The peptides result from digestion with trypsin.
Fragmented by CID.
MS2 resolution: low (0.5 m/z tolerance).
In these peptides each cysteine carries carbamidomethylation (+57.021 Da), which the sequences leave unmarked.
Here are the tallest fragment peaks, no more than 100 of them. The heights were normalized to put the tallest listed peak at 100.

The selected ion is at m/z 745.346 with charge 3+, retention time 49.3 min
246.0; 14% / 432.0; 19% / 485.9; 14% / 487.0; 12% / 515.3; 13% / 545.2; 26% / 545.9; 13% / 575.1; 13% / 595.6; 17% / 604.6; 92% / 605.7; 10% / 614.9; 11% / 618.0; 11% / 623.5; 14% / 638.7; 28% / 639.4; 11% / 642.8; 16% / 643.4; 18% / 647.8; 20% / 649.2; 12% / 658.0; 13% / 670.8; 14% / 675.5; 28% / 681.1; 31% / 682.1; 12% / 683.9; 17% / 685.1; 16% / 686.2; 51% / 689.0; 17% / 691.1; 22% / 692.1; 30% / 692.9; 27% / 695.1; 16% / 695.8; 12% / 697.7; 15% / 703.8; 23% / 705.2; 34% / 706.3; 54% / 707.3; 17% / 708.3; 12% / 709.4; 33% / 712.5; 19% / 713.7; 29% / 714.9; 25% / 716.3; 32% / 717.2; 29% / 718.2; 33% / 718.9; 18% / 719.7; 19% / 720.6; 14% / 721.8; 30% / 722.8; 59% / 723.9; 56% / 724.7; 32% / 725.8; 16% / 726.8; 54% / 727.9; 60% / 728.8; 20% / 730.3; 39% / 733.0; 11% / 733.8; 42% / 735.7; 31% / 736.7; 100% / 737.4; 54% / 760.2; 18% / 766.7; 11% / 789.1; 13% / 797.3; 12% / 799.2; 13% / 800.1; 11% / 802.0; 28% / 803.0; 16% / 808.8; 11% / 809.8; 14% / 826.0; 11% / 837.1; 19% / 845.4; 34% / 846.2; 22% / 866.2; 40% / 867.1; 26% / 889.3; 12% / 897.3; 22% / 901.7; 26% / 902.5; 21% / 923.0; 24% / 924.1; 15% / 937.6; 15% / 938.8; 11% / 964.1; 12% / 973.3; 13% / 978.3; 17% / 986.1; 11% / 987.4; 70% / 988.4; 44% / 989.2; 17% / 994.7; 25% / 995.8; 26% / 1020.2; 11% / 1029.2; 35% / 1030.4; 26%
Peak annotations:
- 246.0: y2
- 432.0: y4
- 545.2: y5
- 808.8: y15++
- 866.2: y16++
- 923.0: y17++
- 987.4: y18++
- 643.4: b11++
- 789.1: b14++
- 845.4: b15++
- 937.6: b17++
ID: IM[Oxidation]EIDEHIGCAM[Oxidation]SGLIADAR (confident, 99%)
PTMs: oxidation on M2 and oxidation on M12 | Formula: C91H152N26O33S3 | Calculated monoisotopic mass: 2233.0177 Da | Matched intensity: 12% | Bonds covered: 10 of 19 | Observed mass: 2233.016 Da